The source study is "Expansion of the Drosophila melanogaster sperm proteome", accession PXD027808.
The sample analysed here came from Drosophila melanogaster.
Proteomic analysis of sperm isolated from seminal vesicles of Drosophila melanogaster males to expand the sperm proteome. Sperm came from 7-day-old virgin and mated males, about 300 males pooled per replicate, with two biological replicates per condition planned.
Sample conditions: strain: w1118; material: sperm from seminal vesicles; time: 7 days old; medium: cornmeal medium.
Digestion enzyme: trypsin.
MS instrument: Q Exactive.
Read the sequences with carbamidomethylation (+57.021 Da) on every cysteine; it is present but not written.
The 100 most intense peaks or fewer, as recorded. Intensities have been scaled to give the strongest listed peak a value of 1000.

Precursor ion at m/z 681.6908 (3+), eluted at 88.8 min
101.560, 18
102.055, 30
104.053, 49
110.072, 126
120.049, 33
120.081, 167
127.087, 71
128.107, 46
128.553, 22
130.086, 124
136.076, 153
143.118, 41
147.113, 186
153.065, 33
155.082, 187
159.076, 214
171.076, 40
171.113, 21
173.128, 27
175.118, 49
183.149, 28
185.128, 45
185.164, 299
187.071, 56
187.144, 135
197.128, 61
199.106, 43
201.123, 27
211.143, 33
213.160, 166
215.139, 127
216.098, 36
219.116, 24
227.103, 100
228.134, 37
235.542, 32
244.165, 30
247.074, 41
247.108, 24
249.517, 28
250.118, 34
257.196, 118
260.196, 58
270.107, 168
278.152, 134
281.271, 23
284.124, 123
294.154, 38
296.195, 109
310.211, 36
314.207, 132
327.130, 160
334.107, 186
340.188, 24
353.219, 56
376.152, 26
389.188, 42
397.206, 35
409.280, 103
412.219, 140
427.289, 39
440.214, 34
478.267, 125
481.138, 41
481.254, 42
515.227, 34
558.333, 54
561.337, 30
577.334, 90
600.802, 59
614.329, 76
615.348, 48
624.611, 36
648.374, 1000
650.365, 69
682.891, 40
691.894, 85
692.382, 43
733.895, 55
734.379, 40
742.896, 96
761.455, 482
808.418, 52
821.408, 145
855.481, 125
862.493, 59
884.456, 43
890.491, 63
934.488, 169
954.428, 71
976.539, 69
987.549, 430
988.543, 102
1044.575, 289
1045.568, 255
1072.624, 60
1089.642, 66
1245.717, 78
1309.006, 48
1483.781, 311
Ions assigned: 147.113 -> y1 +K | 278.152 -> y2 +M | 478.267 -> y4 +SL | 577.334 -> y5 +V | 648.374 -> y6 +A | 761.455 -> y7 +I | 862.493 -> y8 +T | 976.539 -> y9 +N | 1089.642 -> y10 +L | 1245.717 -> y12 +GV | 691.894 -> y13^2+ +H | 855.481 -> y16^2+ +VEV | 187.071 -> b2 +DA | 334.107 -> b3 +M(ox) | 954.428 -> b9 | 130.086 -> y1-17 | 270.107 -> b3-64 | 159.076 -> a2 | 294.154 -> internal-VHG | 376.152 -> internal-M(ox)VE | 102.055 -> imm. E | 104.053 -> imm. M | 110.072 -> imm. H
Likeliest peptide: DAM(ox)VEVHGVLNTIAVSLMK, probability 0.99
Modified residues: oxidation on M3
Theoretical neutral mass: 2042.0540 Da
Mass error: -1.7 ppm
Matched intensity: 37%
Bond coverage: 13 of 18
Neutral mass: 2042.051 Da
Order taken from the database: D1-A2, V4-V6, G8-V9, S16-L17
Probable second peptide in the scan: VITLMPGDGIGPEISMAVIK (3+, m/z 681.04): 213.160 -> b2 | 260.196 -> y2 | 314.207 -> b3 | 427.289 -> b4 | 558.333 -> b5 | 561.337 -> y5 | 884.456 -> b9 | 987.549 -> y9 | 1044.575 -> y10 | 1483.781 -> y15